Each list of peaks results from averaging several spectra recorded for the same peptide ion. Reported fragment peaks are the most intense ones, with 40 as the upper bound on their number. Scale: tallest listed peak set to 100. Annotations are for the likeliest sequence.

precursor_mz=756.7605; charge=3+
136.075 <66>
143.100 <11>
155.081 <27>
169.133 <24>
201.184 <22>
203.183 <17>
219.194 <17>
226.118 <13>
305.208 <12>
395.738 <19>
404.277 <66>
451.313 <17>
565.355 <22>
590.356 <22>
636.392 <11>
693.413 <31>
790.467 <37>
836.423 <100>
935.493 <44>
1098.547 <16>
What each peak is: 451.313 = y1 +K[iTRAQ8plex], 565.355 = y3 +GG, 636.392 = y4 +A, 693.413 = y5 +G, 790.467 = y6 +P, 395.738 = y6 2+, 404.277 = b1 +[iTRAQ8plex]-V, 590.356 = b2 +W, 836.423 = b4 +MD, 935.493 = b5 +V, 1098.547 = b6 +Y, 155.081 = internal PG, 226.118 = internal PGA, 136.075 = Y immonium, 305.208 = intact tag
Shortlist:
  [iTRAQ8plex]-VWMDVYALPVPGAGGK[iTRAQ8plex] - near certain
PTMs: an iTRAQ 8-plex tag on the N-terminus and an iTRAQ 8-plex tag on K16
Monoisotopic mass: 2267.2598 Da
Matched intensity: 85%
Cleavages seen: 10 of 15
From protein: 3-isopropylmalate dehydratase large subunit, chloroplastic (IIL1, Q94AR8)
Residues the ladder does not order: M3-D4, A7-V10

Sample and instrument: Sample organism: Arabidopsis thaliana. Fragmented by HCD.